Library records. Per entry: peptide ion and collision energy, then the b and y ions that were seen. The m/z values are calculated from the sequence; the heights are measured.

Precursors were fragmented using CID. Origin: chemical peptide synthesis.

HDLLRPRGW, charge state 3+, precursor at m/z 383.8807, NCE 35
127.050 1 b2^2+
183.592 1 b3^2+
205.097 1 y1
209.614 1 y3^2+
240.134 1 b4^2+
253.093 13 b2
258.140 2 y4^2+
262.119 1 y2
318.185 8 b5^2+
336.190 2 y5^2+
366.177 6 b3
392.732 2 y6^2+
418.220 1 y3
444.762 2 b7^2+
449.275 47 y7^2+
473.272 4 b8^2+
479.261 3 b4
506.788 100 y8^2+
515.273 10 y4
635.362 1 b5
671.374 1 y5
784.458 1 y6
888.516 1 b7

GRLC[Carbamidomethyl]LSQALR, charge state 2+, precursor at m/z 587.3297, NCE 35
175.119 19 y1
214.130 13 b2
288.203 7 y2
300.668 2 b5^2+
327.214 7 b3
344.184 4 b6^2+
344.211 4 y6^2+
359.240 22 y3
408.213 5 b7^2+
424.226 2 y7^2+
443.732 16 b8^2+
480.768 7 y8^2+
487.245 30 b4
487.299 30 y4
500.274 3 b9^2+
558.819 8 y9^2+
574.331 85 y5
600.329 15 b5
687.361 96 b6
687.415 96 y6
815.419 34 b7
847.445 71 y7
886.456 70 b8
960.530 86 y8
999.540 100 b9

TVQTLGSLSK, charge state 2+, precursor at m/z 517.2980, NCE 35
147.113 1 y1
201.123 24 b2
234.145 4 y2
246.145 1 y5^2+
302.687 1 y6^2+
329.182 10 b3
347.229 3 y3
353.211 1 y7^2+
417.240 49 y8^2+
430.230 5 b4
434.261 8 y4
466.774 2 y9^2+
491.282 45 y5
543.314 11 b5
600.335 3 b6
604.366 9 y6
687.367 1 b7
705.414 32 y7
800.451 3 b8
833.473 100 y8
887.483 3 b9
932.541 1 y9

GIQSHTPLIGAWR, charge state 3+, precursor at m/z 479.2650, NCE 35
171.113 5 b2
175.119 2 y1
181.103 1 y2^2+
216.621 1 y3^2+
245.132 2 y4^2+
262.135 5 b5^2+
299.171 3 b3
301.674 25 y5^2+
312.659 1 b6^2+
358.216 1 y6^2+
361.185 9 b7^2+
361.198 9 y2
386.203 1 b4
406.742 5 y7^2+
417.727 44 b8^2+
432.235 14 y3
457.266 3 y8^2+
474.269 3 b9^2+
489.257 100 y4
502.780 11 b10^2+
523.262 1 b5
525.796 2 y9^2+
538.298 10 b11^2+
569.312 10 y10^2+
602.341 25 y5
624.310 16 b6
631.338 2 b12^2+
633.341 53 y11^2+
689.883 1 y12^2+
715.425 2 y6
721.363 2 b7
812.478 1 y7
834.447 31 b8
947.531 1 b9
1004.552 1 b10

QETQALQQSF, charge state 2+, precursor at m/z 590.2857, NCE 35
166.086 6 y1
253.118 22 y2
258.108 20 b2
359.156 2 b3
381.177 11 y3
487.215 12 b4
509.235 69 y4
558.252 100 b5
622.320 14 y5
671.336 63 b6
693.357 8 y6
799.394 18 b7
821.415 6 y7
922.463 2 y8
927.453 13 b8
1014.485 26 b9
1051.505 3 y9

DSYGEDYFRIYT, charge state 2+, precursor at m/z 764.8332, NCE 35
283.129 11 y2
366.130 1 b3
396.213 2 y3
423.151 2 b4
489.240 1 y7^2+
552.194 25 b5
552.314 25 y4
567.230 9 b9^2+
582.272 1 y9^2+
623.772 14 b10^2+
663.804 14 y10^2+
667.221 4 b6
699.382 13 y5
705.304 100 b11^2+
830.284 7 b7
862.446 6 y6
977.352 25 b8
977.473 25 y7
1106.515 3 y8
1133.453 18 b9
1163.537 8 y9
1246.537 54 b10
1326.600 1 y10
1409.601 3 b11

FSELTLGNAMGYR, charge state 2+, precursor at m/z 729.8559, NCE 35
235.108 2 b2
338.182 5 y2
356.166 1 y6^2+
364.150 5 b3
395.204 29 y3
441.219 1 y8^2+
477.234 11 b4
491.742 1 y9^2+
526.244 25 y4
548.284 2 y10^2+
578.282 9 b5
597.281 17 y5
612.806 8 y11^2+
656.322 9 y12^2+
691.366 24 b6
711.324 62 y6
748.388 5 b7
768.346 100 y7
862.430 5 b8
881.430 41 y8
933.468 9 b9
982.477 41 y9
1064.508 12 b10
1095.562 11 y10
1121.530 2 b11
1224.604 3 y11
1284.593 8 b12
1311.636 2 y12

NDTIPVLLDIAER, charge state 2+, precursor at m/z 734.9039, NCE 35
230.077 3 b2
304.162 1 y2
331.125 6 b3
375.199 1 y3
415.243 1 y7^2+
444.209 10 b4
488.283 1 y4
513.303 4 y9^2+
541.262 1 b5
569.845 2 y10^2+
603.310 6 y5
620.369 1 y11^2+
640.330 1 b6
677.882 1 y12^2+
716.394 6 y6
753.414 1 b7
829.478 4 y7
866.498 2 b8
928.546 1 y8
981.525 1 b9
1025.599 100 y9
1094.609 1 b10
1138.683 3 y10
1165.646 1 b11
1239.731 2 y11
1294.689 1 b12
1354.758 1 y12

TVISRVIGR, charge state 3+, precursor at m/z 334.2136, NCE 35
173.116 17 y3^2+
175.119 1 y1
201.123 12 b2
222.650 1 y4^2+
232.140 1 y2
279.174 1 b5^2+
300.701 1 y5^2+
314.207 1 b3
344.217 4 y6^2+
345.224 1 y3
385.250 1 b7^2+
400.759 100 y7^2+
401.239 100 b4
444.293 1 y4
450.293 1 y8^2+
557.341 1 b5
656.409 1 b6